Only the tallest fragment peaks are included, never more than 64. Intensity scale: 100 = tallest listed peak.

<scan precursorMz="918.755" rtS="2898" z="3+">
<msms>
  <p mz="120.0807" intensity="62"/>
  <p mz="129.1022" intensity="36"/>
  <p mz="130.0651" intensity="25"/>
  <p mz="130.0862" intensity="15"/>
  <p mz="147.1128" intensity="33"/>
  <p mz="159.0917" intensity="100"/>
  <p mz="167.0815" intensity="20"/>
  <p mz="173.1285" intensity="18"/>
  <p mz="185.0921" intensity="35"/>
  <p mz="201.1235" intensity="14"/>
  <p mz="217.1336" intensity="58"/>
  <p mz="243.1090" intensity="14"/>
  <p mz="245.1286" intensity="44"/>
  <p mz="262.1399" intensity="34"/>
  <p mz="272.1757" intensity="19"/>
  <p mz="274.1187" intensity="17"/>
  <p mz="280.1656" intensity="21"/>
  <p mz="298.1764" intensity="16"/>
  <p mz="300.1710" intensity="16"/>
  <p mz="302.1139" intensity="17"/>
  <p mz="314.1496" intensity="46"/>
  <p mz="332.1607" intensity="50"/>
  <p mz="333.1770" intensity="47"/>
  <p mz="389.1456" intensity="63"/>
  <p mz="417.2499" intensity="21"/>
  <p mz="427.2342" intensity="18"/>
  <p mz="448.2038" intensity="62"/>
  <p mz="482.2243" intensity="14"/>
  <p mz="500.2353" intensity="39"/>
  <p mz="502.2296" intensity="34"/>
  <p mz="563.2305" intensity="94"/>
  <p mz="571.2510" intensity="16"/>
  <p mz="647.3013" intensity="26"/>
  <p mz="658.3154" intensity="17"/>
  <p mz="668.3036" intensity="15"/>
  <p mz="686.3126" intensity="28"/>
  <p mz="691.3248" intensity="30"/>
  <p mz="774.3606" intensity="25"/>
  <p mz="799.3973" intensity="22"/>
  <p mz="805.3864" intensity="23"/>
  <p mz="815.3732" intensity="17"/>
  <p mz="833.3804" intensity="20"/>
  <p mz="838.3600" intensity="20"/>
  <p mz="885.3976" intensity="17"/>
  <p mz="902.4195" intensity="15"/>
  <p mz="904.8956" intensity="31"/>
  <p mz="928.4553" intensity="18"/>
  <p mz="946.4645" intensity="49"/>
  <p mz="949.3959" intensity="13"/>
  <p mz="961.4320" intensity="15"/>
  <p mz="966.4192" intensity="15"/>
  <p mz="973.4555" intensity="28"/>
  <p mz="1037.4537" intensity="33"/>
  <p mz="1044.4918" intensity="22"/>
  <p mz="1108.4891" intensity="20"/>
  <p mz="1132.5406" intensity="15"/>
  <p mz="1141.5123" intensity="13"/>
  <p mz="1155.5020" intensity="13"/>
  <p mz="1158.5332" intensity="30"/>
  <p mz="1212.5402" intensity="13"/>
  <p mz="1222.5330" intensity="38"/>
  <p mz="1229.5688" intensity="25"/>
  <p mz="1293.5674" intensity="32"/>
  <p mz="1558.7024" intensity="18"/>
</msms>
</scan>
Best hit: FPSISDWIWSNQANAAQM[Oxidation]KN[Deamidated]DADK (0.98)
Mods: oxidation on M18 and deamidation on N20
Theoretical neutral mass: 2753.2391 Da
Matched intensity: 91%
Order taken from the database: F1-P2, S5-D6, S10-Q12
Annotated peaks: 147.11 y_1 +K, 262.14 y_2 +D, 333.18 y_3 +A, 448.20 y_4 +D, 563.23 y_5 +N[Deamidated], 691.32 y_6 +K, 838.36 y_7 +M[Oxidation], 966.42 y_8 +Q, 1037.45 y_9 +A, 1108.49 y_10 +A, 1222.53 y_11 +N, 1293.57 y_12 +A, 904.90 y_16 2+, 961.43 y_17 2+ +I, 1155.50 y_20 2+ +SDW, 245.13 b_2 +FP, 332.16 b_3 +S, 647.30 b_6 +ISD, 833.38 b_7 +W, 946.46 b_8 +I, 1132.54 b_9 +W, 129.10 y_1-H2O, 130.09 y_1-NH3, 774.36 y_7-CH4SO, 902.42 y_8-CH4SO, 949.40 y_8-NH3, 973.46 y_9-CH4SO, 1044.49 y_10-CH4SO, 1158.53 y_11-CH4SO, 1229.57 y_12-CH4SO, 1558.70 y_15-CH4SO, 314.15 b_3-H2O, 427.23 b_4-H2O, 815.37 b_7-H2O, 928.46 b_8-H2O, 217.13 a_2, 805.39 a_7, 167.08 PS-H2O internal, 173.13 SI-CO internal, 185.09 PS internal, 201.12 SI internal, 243.11 NQ internal, 272.18 WI-CO internal, 274.12 WS internal, 280.17 PSI-H2O internal, 298.18 PSI internal, 300.17 WI internal, 302.11 DW internal, 389.15 SDW internal, 500.24 PSISD internal, 502.23 ISDW internal, 686.31 PSISDW internal, 120.08 immonium F, 159.09 immonium W

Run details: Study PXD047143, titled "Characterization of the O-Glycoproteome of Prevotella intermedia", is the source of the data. Sampled organism(s): Prevotella intermedia ATCC 25611 = DSM 20706. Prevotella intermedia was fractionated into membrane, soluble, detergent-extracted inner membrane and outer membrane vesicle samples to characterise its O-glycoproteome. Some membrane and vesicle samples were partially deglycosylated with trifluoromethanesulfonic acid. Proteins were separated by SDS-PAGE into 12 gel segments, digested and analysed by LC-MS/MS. Sample conditions: strain: ATCC 25611. Proteolysis: trypsin. Recorded on Orbitrap Fusion Lumos.